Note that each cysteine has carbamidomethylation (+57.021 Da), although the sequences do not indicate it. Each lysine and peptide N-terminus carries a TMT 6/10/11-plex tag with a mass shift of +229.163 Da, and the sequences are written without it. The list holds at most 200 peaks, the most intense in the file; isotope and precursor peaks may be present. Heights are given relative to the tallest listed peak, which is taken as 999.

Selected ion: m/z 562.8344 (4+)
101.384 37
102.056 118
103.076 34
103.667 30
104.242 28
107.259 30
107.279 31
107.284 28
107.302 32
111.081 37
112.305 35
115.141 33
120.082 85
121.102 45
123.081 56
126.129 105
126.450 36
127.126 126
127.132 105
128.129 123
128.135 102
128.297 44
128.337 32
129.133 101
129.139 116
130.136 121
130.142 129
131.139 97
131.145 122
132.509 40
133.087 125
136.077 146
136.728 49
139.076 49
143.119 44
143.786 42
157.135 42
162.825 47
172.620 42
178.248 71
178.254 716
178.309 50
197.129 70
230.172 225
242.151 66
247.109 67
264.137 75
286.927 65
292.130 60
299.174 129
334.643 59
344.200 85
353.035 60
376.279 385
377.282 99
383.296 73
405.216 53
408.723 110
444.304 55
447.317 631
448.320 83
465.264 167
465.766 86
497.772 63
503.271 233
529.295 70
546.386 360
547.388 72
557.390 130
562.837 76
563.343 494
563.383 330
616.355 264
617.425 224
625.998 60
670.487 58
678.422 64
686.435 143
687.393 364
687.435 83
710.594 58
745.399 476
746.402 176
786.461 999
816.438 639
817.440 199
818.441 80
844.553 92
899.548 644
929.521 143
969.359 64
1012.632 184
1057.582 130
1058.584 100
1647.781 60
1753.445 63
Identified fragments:
m/z 816.438: b6+
m/z 447.317: y2+
m/z 745.399: b5+
m/z 376.279: y1+
m/z 546.386: y3+
m/z 616.355: b4+
m/z 503.271: b3+
m/z 230.172: intact tag
m/z 617.425: y4+
m/z 817.440: b6+ 13C
m/z 746.402: b5+ 13C
m/z 136.077: immonium Y
m/z 929.521: b7+
m/z 1057.582: b8+
m/z 299.174: LAN internal
m/z 130.142: tag reporter
m/z 127.126: tag reporter
m/z 128.129: tag reporter
m/z 131.145: tag reporter
m/z 130.136: tag reporter
m/z 102.056: immonium E
m/z 129.139: tag reporter
m/z 126.129: tag reporter
m/z 127.132: tag reporter
m/z 128.135: tag reporter
m/z 129.133: tag reporter
m/z 1058.584: b8+ 13C
m/z 377.282: y1+ 13C
m/z 131.139: tag reporter
m/z 844.553: y6+
m/z 448.320: y2+ 13C
m/z 818.441: b6+ 13C2
m/z 562.837: parent++++
m/z 547.388: y3+ 13C
m/z 242.151: AVA internal
m/z 405.216: LQY internal
Suggested sequence: GDTLEALQYLANLAVAK
Estimated probability: 0.99
Molecular formula: C96[13C]8H172N22[15N]2O30 | Calculated mass: 2247.2880 Da | Explained intensity: 48% | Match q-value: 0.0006 | Taxon: Desulfitobacterium hafniense | Measured neutral mass: 2247.308 Da

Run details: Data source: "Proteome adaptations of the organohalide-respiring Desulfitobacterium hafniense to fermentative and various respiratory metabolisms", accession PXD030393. The sample was prepared from Desulfitobacterium hafniense DCB-2. The sample: strain: DCB-2; material: cells; extract: OFF-Gel peptide fraction; fraction: 01. The enzyme used for digestion was trypsin. The peptide ions were fragmented by HCD; the mass spectrometer was Orbitrap Fusion Lumos.